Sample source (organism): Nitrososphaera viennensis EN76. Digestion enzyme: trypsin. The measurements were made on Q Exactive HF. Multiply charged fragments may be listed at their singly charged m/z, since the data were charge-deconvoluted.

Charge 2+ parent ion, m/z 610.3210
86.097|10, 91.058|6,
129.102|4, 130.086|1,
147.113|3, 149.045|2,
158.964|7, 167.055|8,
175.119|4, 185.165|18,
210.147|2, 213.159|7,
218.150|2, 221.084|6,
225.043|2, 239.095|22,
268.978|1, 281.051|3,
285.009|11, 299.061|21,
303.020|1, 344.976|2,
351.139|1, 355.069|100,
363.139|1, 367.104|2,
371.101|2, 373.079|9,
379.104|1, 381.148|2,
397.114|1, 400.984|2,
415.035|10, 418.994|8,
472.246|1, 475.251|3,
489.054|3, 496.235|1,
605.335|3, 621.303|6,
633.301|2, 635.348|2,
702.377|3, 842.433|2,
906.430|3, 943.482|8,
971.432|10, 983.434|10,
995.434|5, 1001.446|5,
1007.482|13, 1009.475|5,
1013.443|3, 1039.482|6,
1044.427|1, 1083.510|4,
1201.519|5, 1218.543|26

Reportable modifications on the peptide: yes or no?
Yes, it bears oxidation on M5.

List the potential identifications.
LVTGM(+15.99)NLEQAK
Estimated confidence: confident, 99%

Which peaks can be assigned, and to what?
a2 at 185.165, y9 at 1007.482, imm. L/I at 86.097, y9-CH4SO at 943.482, b2 at 213.159, y1-H2O at 129.102, y1 at 147.113, y4 at 475.251, y6 at 702.377, y8 at 906.430, y2 at 218.150, y8-CH4SO at 842.433, y1-NH3 at 130.086

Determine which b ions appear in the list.
b2.

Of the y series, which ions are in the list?
y1, y2, y4, y6, y8 and y9.

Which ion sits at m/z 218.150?
That's y2 at m/z 218.150, in other words the last 2 residues (AK), charge 1+.

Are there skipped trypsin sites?
None present.